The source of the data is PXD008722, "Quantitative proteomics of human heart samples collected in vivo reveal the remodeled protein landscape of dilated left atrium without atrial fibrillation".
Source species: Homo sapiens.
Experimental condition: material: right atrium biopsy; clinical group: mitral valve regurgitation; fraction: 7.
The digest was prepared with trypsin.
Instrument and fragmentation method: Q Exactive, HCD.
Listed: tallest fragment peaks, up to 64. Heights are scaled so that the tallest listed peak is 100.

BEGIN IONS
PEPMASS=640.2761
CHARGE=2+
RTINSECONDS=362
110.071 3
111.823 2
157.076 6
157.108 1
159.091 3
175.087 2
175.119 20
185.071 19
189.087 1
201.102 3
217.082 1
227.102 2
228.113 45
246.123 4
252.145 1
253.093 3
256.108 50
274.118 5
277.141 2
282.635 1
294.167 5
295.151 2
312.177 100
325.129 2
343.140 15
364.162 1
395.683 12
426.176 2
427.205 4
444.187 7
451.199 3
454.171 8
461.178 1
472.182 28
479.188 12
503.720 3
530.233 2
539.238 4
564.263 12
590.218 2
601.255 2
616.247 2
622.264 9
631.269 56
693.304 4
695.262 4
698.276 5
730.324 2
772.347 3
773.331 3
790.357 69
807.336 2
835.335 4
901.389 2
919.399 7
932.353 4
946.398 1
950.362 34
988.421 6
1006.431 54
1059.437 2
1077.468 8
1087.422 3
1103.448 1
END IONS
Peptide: W(ox)ASEPEHDHR
Chance of being right: 90%
Elemental formula: C54H74N18O19 | Calculated mass: 1278.5378 Da | Explained intensity: 81% | Bond coverage: 9 of 9 | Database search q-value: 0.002 | Measured neutral mass: 1278.538 Da | Residues whose order the peaks leave open: none
Ion assignments: y2 = 312.18 | y6 = 790.36 | parent-H2O^2 = 631.27 | y8 = 1006.43 | b2-H2O = 256.11 | b8-H2O = 950.36 | b4-H2O = 472.18 | y1 = 175.12 | b3-H2O = 343.14 | y6^2 = 395.68 | internal PEHD = 479.19 | y4 = 564.26 | y9 = 1077.47 | y7 = 919.40 | y8-H2O = 988.42 | y2-H2O = 294.17 | b2 = 274.12 | b6-H2O = 698.28 | a2 = 246.12 | y5 = 693.30 | b7-H2O = 835.34 | y9^2 = 539.24 | y3 = 427.21 | y7-H2O^2 = 451.20 | y6-NH3 = 773.33 | b9-H2O = 1087.42 | y6-H2O = 772.35 | y8^2 = 503.72 | imm(W) = 159.09 | imm(H) = 110.07 | internal HD = 253.09 | y2-NH3 = 295.15 | y7-H2O = 901.39 | a1 = 175.09 | internal PEHDH = 616.25 | internal EP = 227.10 | y9-H2O^2 = 530.23 | internal SE = 217.08 | internal PEH = 364.16 | y1-H2O = 157.11 | internal SE-CO = 189.09